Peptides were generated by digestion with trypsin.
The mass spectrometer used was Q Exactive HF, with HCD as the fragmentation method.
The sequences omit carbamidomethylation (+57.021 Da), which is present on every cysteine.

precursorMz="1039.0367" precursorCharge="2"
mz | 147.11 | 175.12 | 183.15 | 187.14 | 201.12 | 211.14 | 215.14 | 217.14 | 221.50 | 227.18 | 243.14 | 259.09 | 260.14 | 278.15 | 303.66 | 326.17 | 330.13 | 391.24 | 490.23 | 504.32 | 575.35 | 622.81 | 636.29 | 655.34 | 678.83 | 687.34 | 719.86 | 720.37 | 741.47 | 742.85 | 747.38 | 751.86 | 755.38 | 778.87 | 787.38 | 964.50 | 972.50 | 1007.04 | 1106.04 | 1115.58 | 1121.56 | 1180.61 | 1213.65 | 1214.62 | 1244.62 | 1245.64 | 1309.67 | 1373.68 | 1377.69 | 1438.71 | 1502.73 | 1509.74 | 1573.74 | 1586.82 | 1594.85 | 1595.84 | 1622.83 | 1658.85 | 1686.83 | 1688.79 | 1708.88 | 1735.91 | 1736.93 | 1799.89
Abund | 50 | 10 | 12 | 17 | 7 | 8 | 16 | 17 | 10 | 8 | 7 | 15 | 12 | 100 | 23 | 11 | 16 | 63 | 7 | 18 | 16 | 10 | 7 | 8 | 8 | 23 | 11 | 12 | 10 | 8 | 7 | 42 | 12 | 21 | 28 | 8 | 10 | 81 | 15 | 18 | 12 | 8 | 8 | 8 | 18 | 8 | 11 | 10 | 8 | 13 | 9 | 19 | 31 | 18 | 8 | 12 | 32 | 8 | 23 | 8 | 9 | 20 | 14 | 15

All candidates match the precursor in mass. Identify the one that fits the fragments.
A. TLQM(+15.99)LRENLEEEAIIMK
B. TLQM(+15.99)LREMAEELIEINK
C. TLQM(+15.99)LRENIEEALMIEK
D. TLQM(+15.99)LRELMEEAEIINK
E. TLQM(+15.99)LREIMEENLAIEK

Answer: A, TLQM(+15.99)LRENLEEEAIIMK. Matched b and y ions stand at 18 for A, 3 for B, 8 for C, 3 for D and 3 for E.

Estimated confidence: 0.99
Annotated peaks: 147.11 = y1, 278.15 = y2, 391.24 = y3, 504.32 = y4, 575.35 = y5, 215.14 = b2, 490.23 = b4, 1115.58 = b9, 1244.62 = b10, 622.81 = b10^2+, 1373.68 = b11, 687.34 = b11^2+, 1502.73 = b12, 751.86 = b12^2+, 1573.74 = b13, 787.38 = b13^2+, 1686.83 = b14, 1799.89 = b15, 260.14 = y2-18, 326.17 = b3-17, 1309.67 = b11-64, 678.83 = b11-17^2+, 1438.71 = b12-64, 742.85 = b12-18^2+, 1509.74 = b13-64, 778.87 = b13-17^2+, 1622.83 = b14-64, 1735.91 = b15-64, 187.14 = a2, 1007.04 = precursor-64^2+, 227.18 = internal II, 259.09 = internal EE, 330.13 = internal EEA